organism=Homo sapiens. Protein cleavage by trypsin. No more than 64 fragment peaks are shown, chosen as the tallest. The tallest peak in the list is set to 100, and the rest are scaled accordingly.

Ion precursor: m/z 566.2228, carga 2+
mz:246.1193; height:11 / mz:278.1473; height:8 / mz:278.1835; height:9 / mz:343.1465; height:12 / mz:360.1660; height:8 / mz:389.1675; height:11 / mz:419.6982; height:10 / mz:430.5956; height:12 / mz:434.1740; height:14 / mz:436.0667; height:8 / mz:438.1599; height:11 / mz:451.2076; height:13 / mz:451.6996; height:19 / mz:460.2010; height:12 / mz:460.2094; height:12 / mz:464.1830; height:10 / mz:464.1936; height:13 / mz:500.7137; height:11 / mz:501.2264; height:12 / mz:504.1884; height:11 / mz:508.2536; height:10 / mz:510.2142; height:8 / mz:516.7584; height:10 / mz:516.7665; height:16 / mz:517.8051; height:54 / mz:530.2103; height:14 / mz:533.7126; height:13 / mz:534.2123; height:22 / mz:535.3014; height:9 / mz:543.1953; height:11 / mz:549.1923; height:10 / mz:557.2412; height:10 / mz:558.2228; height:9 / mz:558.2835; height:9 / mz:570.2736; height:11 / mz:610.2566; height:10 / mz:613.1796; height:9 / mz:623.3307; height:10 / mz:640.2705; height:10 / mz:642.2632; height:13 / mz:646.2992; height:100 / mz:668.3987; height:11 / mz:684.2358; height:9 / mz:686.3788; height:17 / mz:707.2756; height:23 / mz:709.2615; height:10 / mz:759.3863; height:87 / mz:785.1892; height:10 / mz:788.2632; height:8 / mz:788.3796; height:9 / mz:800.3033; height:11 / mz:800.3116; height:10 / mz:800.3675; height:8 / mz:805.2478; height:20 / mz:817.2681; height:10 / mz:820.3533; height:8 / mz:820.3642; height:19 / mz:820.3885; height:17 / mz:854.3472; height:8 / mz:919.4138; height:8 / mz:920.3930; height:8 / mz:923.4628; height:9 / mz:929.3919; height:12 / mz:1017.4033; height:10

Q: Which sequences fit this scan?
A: NC(+57.02)LLS(+79.97)C(+57.02)ER - confident

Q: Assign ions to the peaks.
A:
m/z 646.2992: y5-98
m/z 759.3863: y6-98
m/z 464.1936: y3
m/z 460.2094: y7-98^2
m/z 570.2736: b5-98
m/z 1017.4033: y7
m/z 613.1796: y4-18
m/z 360.1660: a3
m/z 919.4138: y7-98

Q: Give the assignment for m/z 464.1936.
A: That peak, m/z 464.1936, is y3: the last 3 residues (CER), charge 1+.

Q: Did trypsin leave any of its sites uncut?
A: Missed cleavages: none.

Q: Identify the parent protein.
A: Fanconi anemia group D2 protein (FANCD2, Q9BXW9), residues 112 to 119.

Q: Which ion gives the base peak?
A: mz=646.2992; ion=y5-98; description=the last 5 residues (LSCER), charge 1+ after loss of phosphoric acid